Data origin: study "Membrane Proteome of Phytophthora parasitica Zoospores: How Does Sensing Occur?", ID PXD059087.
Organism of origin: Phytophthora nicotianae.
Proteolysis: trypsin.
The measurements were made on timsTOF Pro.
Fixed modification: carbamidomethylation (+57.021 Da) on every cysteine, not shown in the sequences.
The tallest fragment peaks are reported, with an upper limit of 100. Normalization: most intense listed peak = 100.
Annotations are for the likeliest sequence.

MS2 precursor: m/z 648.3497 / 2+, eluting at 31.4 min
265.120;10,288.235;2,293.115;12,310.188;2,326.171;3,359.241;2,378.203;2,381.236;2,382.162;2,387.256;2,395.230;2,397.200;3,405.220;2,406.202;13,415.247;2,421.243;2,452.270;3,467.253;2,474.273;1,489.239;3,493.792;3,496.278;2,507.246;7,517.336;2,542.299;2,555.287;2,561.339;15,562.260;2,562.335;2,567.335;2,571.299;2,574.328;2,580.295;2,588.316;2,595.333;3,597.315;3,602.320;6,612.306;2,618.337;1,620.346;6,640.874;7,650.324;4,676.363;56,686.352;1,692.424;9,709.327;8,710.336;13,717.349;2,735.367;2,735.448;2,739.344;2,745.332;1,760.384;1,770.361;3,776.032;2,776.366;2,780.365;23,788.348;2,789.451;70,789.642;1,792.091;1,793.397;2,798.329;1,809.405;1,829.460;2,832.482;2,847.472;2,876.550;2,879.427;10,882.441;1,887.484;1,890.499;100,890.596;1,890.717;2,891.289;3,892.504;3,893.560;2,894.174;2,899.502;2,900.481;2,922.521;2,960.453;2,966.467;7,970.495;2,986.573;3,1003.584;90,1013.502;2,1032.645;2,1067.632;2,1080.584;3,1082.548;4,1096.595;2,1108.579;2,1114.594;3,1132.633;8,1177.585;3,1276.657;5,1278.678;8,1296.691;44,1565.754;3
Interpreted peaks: 561.339 y5 | 676.363 y6 | 789.451 y7 | 395.230 y7^2 | 890.499 y8 | 1003.584 y9 | 1132.633 y10 | 293.115 b2 | 406.202 b3 | 507.246 b4 | 735.367 b6 | 489.239 b4-18 | 602.320 b5-18 | 717.349 b6-18 | 265.120 a2 | 378.203 a3
Sequence: YELTLDSSVLR (confident)
Chemical formula: C57H94N14O20
Calculated monoisotopic mass: 1294.6769 Da
Share of listed intensity explained: 58%
Precursor neutral mass: 1294.685 Da
Order not shown by the fragments: S7-R11
Probable second peptide in the scan: DVLSVAFSADNR (2+), giving 562.260 y5 | 709.327 y6 | 780.365 y7 | 966.467 y9